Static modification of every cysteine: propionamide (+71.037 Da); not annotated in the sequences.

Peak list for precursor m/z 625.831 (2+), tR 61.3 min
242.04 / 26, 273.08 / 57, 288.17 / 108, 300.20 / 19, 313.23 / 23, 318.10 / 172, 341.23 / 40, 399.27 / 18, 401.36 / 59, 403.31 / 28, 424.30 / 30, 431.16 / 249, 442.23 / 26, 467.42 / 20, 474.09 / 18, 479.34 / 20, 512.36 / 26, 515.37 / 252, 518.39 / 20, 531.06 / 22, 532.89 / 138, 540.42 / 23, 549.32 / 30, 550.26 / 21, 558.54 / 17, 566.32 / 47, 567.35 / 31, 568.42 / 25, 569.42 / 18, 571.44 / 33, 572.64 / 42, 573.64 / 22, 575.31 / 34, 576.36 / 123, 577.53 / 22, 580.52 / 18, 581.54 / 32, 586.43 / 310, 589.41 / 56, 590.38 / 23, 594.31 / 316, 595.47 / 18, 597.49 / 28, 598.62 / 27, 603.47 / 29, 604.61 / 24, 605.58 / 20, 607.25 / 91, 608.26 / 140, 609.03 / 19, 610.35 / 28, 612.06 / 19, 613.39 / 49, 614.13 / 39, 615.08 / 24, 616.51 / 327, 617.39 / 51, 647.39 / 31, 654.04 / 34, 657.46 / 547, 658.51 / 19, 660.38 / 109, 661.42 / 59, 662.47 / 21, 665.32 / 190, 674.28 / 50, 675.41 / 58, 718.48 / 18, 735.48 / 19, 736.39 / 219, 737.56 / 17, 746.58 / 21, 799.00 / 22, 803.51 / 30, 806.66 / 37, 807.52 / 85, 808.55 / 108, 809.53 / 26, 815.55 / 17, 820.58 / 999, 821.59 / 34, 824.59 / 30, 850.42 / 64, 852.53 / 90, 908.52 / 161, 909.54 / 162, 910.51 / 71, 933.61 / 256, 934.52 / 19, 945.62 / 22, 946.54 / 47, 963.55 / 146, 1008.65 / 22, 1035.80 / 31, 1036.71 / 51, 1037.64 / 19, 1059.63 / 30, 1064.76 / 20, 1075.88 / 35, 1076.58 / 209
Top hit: DAMLYAANILR
Estimated confidence: very strong
Mods: none | Theoretical neutral mass: 1249.6489 Da | Intensity explained: 64% | Bonds covered: 9 of 10 | Observed mass: 1249.647 Da | Residues the ladder does not order: D1-A2
Peaks accounted for:
y2 288.17
b3 318.10
y3 401.36
a4 403.31
b4 431.16
y4 515.37
y9^2 532.89
a5 566.32
b5-18 576.36
b5-18+i 577.53
y5 586.43
b5 594.31
b5+i 595.47
p-18^2 616.51
b6-18 647.39
y6 657.46
y6+i 658.51
b6 665.32
b7 736.39
b7+i 737.56
y7-17 803.51
y7 820.58
y7+i 821.59
b8 850.42
y8 933.61
y8+i 934.52
b9-17 946.54
b9 963.55
b10-17 1059.63
b10 1076.58

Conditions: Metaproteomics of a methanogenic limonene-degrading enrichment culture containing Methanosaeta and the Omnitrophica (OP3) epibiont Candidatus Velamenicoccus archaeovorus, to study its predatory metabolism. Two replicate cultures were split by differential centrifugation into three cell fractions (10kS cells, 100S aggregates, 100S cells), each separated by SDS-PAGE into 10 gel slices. Recorded for this sample: run type: fraction series; organism: Methanosaeta and Candidatus Velamenicoccus archaeovorus (enrichment culture); material: cells; medium: methanogenic medium with limonene as carbon source; extract: 10 000 S pellet (10kS cells); fraction: gel slice 02. Digestion: trypsin. Note that the data were acquired on LTQ Orbitrap Velos with CID fragmentation. Fragment masses are of low resolution, good to about 0.5 m/z.